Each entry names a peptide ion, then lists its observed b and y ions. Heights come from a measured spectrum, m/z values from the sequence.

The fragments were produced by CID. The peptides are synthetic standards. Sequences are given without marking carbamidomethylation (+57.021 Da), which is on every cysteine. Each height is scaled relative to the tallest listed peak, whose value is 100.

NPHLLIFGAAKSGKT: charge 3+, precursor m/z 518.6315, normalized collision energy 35
peak_mz 719.405 intensity 40 ion y8
peak_mz 717.914 intensity 60 ion b14^2
peak_mz 688.414 intensity 20 ion b6
peak_mz 671.896 intensity 100 ion y13^2
peak_mz 603.366 intensity 100 ion y12^2
peak_mz 546.824 intensity 40 ion y11^2
peak_mz 433.740 intensity 40 ion y9^2
peak_mz 331.695 intensity 40 ion y7^2

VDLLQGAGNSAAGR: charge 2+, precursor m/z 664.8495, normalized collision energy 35
peak_mz 1154.580 intensity 3 ion b13
peak_mz 1114.596 intensity 1 ion y12
peak_mz 1097.559 intensity 10 ion b12
peak_mz 1026.521 intensity 10 ion b11
peak_mz 1001.512 intensity 9 ion y11
peak_mz 955.484 intensity 7 ion b10
peak_mz 888.428 intensity 60 ion y10
peak_mz 868.452 intensity 4 ion b9
peak_mz 760.370 intensity 100 ion y9
peak_mz 754.409 intensity 5 ion b8
peak_mz 703.348 intensity 12 ion y8
peak_mz 697.388 intensity 20 ion b7
peak_mz 632.311 intensity 57 ion y7
peak_mz 626.351 intensity 4 ion b6
peak_mz 615.315 intensity 3 ion y13^2
peak_mz 575.290 intensity 12 ion y6
peak_mz 569.329 intensity 39 ion b5
peak_mz 557.802 intensity 17 ion y12^2
peak_mz 501.260 intensity 9 ion y11^2
peak_mz 461.247 intensity 13 ion y5
peak_mz 444.718 intensity 6 ion y10^2
peak_mz 441.271 intensity 21 ion b4
peak_mz 374.215 intensity 7 ion y4
peak_mz 328.187 intensity 26 ion b3
peak_mz 303.178 intensity 10 ion y3
peak_mz 232.140 intensity 10 ion y2
peak_mz 215.103 intensity 2 ion b2

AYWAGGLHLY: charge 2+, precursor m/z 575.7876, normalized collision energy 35
peak_mz 969.494 intensity 50 ion b9
peak_mz 916.468 intensity 42 ion y8
peak_mz 856.410 intensity 9 ion b8
peak_mz 730.388 intensity 36 ion y7
peak_mz 719.351 intensity 8 ion b7
peak_mz 659.351 intensity 62 ion y6
peak_mz 606.267 intensity 4 ion b6
peak_mz 602.330 intensity 13 ion y5
peak_mz 549.246 intensity 14 ion b5
peak_mz 545.308 intensity 10 ion y4
peak_mz 540.269 intensity 18 ion y9^2
peak_mz 492.224 intensity 37 ion b4
peak_mz 485.251 intensity 100 ion b9^2
peak_mz 458.737 intensity 52 ion y8^2
peak_mz 432.224 intensity 18 ion y3
peak_mz 428.709 intensity 6 ion b8^2
peak_mz 421.187 intensity 79 ion b3
peak_mz 330.179 intensity 5 ion y6^2
peak_mz 301.668 intensity 1 ion y5^2
peak_mz 295.165 intensity 9 ion y2
peak_mz 235.108 intensity 19 ion b2
peak_mz 182.081 intensity 26 ion y1

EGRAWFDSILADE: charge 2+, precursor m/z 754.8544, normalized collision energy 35
peak_mz 1361.648 intensity 3 ion b12
peak_mz 1246.621 intensity 33 ion b11
peak_mz 1175.584 intensity 58 ion b10
peak_mz 1166.536 intensity 3 ion y10
peak_mz 1095.499 intensity 4 ion y9
peak_mz 1062.500 intensity 64 ion b9
peak_mz 949.416 intensity 8 ion b8
peak_mz 909.420 intensity 8 ion y8
peak_mz 862.384 intensity 19 ion b7
peak_mz 762.352 intensity 4 ion y7
peak_mz 747.357 intensity 5 ion b6
peak_mz 690.333 intensity 13 ion y12^2
peak_mz 681.328 intensity 100 ion b12^2
peak_mz 661.822 intensity 3 ion y11^2
peak_mz 647.325 intensity 11 ion y6
peak_mz 623.814 intensity 39 ion b11^2
peak_mz 600.289 intensity 20 ion b5
peak_mz 588.296 intensity 38 ion b10^2
peak_mz 560.293 intensity 8 ion y5
peak_mz 531.754 intensity 12 ion b9^2
peak_mz 475.212 intensity 2 ion b8^2
peak_mz 447.209 intensity 24 ion y4
peak_mz 431.696 intensity 2 ion b7^2
peak_mz 414.210 intensity 4 ion b4
peak_mz 343.172 intensity 2 ion b3
peak_mz 334.124 intensity 19 ion y3
peak_mz 263.087 intensity 17 ion y2

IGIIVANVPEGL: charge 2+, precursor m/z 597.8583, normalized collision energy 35
peak_mz 1063.615 intensity 11 ion b11
peak_mz 1006.593 intensity 7 ion b10
peak_mz 911.520 intensity 3 ion y9
peak_mz 798.436 intensity 12 ion y8
peak_mz 780.498 intensity 61 ion b8
peak_mz 699.367 intensity 36 ion y7
peak_mz 681.429 intensity 19 ion b7
peak_mz 628.330 intensity 21 ion y6
peak_mz 567.386 intensity 27 ion b6
peak_mz 514.287 intensity 39 ion y5
peak_mz 496.349 intensity 36 ion b5
peak_mz 415.219 intensity 100 ion y4
peak_mz 397.281 intensity 12 ion b4
peak_mz 318.166 intensity 3 ion y3
peak_mz 284.197 intensity 6 ion b3
peak_mz 189.123 intensity 2 ion y2

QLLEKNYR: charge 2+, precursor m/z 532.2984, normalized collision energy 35
peak_mz 822.447 intensity 100 ion y6
peak_mz 709.363 intensity 33 ion y5
peak_mz 580.320 intensity 67 ion y4
peak_mz 452.225 intensity 33 ion y3

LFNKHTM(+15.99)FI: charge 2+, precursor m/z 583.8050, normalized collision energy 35
peak_mz 1053.519 intensity 3 ion y8
peak_mz 906.450 intensity 51 ion y7
peak_mz 888.440 intensity 31 ion b7
peak_mz 792.407 intensity 11 ion y6
peak_mz 741.404 intensity 17 ion b6
peak_mz 664.312 intensity 23 ion y5
peak_mz 640.357 intensity 6 ion b5
peak_mz 527.253 intensity 100 ion y4
peak_mz 518.258 intensity 100 ion b8^2
peak_mz 503.298 intensity 9 ion b4
peak_mz 453.729 intensity 37 ion y7^2
peak_mz 444.723 intensity 31 ion b7^2
peak_mz 426.206 intensity 14 ion y3
peak_mz 375.203 intensity 6 ion b3
peak_mz 279.170 intensity 29 ion y2
peak_mz 261.160 intensity 20 ion b2

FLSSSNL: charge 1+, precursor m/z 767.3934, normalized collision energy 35
peak_mz 636.299 intensity 80 ion b6
peak_mz 620.325 intensity 7 ion y6
peak_mz 522.256 intensity 43 ion b5
peak_mz 507.241 intensity 100 ion y5
peak_mz 435.224 intensity 11 ion b4
peak_mz 420.209 intensity 25 ion y4
peak_mz 348.192 intensity 16 ion b3
peak_mz 333.177 intensity 8 ion y3
peak_mz 261.160 intensity 12 ion b2
peak_mz 246.145 intensity 7 ion y2

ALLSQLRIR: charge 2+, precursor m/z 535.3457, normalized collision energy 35
peak_mz 895.572 intensity 100 ion b8
peak_mz 885.563 intensity 19 ion y7
peak_mz 782.488 intensity 73 ion b7
peak_mz 772.479 intensity 46 ion y6
peak_mz 685.447 intensity 17 ion y5
peak_mz 626.387 intensity 10 ion b6
peak_mz 557.388 intensity 23 ion y4
peak_mz 513.303 intensity 23 ion b5
peak_mz 499.827 intensity 33 ion y8^2
peak_mz 448.290 intensity 4 ion b8^2
peak_mz 444.304 intensity 17 ion y3
peak_mz 443.285 intensity 79 ion y7^2
peak_mz 391.748 intensity 4 ion b7^2
peak_mz 386.743 intensity 42 ion y6^2
peak_mz 385.245 intensity 12 ion b4
peak_mz 343.227 intensity 8 ion y5^2
peak_mz 298.213 intensity 17 ion b3
peak_mz 288.203 intensity 38 ion y2
peak_mz 279.198 intensity 4 ion y4^2
peak_mz 185.128 intensity 50 ion b2
peak_mz 175.119 intensity 60 ion y1

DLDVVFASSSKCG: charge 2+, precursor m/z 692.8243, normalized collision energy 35
peak_mz 1156.530 intensity 6 ion y11
peak_mz 1149.579 intensity 100 ion b11
peak_mz 1041.503 intensity 5 ion y10
peak_mz 1021.484 intensity 16 ion b10
peak_mz 942.435 intensity 24 ion y9
peak_mz 934.452 intensity 14 ion b9
peak_mz 847.420 intensity 21 ion b8
peak_mz 843.367 intensity 54 ion y8
peak_mz 760.388 intensity 33 ion b7
peak_mz 655.308 intensity 57 ion b12^2
peak_mz 635.311 intensity 12 ion y12^2
peak_mz 625.261 intensity 31 ion y6
peak_mz 578.769 intensity 4 ion y11^2
peak_mz 575.293 intensity 32 ion b11^2
peak_mz 542.282 intensity 38 ion b5
peak_mz 538.229 intensity 22 ion y5
peak_mz 521.255 intensity 2 ion y10^2
peak_mz 471.721 intensity 1 ion y9^2
peak_mz 451.197 intensity 16 ion y4
peak_mz 443.214 intensity 21 ion b4
peak_mz 364.165 intensity 14 ion y3
peak_mz 344.145 intensity 12 ion b3
peak_mz 236.070 intensity 37 ion y2
peak_mz 229.118 intensity 3 ion b2

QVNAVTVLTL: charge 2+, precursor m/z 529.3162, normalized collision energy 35
peak_mz 926.531 intensity 33 ion b9
peak_mz 830.498 intensity 12 ion y8
peak_mz 825.483 intensity 70 ion b8
peak_mz 716.455 intensity 3 ion y7
peak_mz 712.399 intensity 48 ion b7
peak_mz 613.330 intensity 18 ion b6
peak_mz 546.350 intensity 67 ion y5
peak_mz 512.283 intensity 100 ion b5
peak_mz 445.302 intensity 21 ion y4
peak_mz 413.214 intensity 27 ion b4
peak_mz 346.234 intensity 33 ion y3
peak_mz 342.177 intensity 3 ion b3
peak_mz 233.150 intensity 39 ion y2
peak_mz 228.134 intensity 6 ion b2

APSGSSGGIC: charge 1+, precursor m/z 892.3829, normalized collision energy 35
peak_mz 821.346 intensity 16 ion y9
peak_mz 724.293 intensity 20 ion y8
peak_mz 714.342 intensity 100 ion b9
peak_mz 637.261 intensity 8 ion y7
peak_mz 601.258 intensity 10 ion b8
peak_mz 580.240 intensity 4 ion y6
peak_mz 544.236 intensity 5 ion b7
peak_mz 493.208 intensity 11 ion y5
peak_mz 487.215 intensity 6 ion b6
peak_mz 400.183 intensity 5 ion b5
peak_mz 349.154 intensity 2 ion y3
peak_mz 292.133 intensity 2 ion y2

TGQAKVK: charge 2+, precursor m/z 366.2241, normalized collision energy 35
peak_mz 630.393 intensity 18 ion y6
peak_mz 585.336 intensity 41 ion b6
peak_mz 573.372 intensity 41 ion y5
peak_mz 486.267 intensity 12 ion b5
peak_mz 445.313 intensity 82 ion y4
peak_mz 374.276 intensity 11 ion y3
peak_mz 358.172 intensity 100 ion b4
peak_mz 315.700 intensity 46 ion y6^2
peak_mz 293.171 intensity 2 ion b6^2
peak_mz 287.135 intensity 34 ion b3
peak_mz 246.181 intensity 16 ion y2
peak_mz 243.637 intensity 5 ion b5^2
peak_mz 159.076 intensity 25 ion b2
peak_mz 147.113 intensity 29 ion y1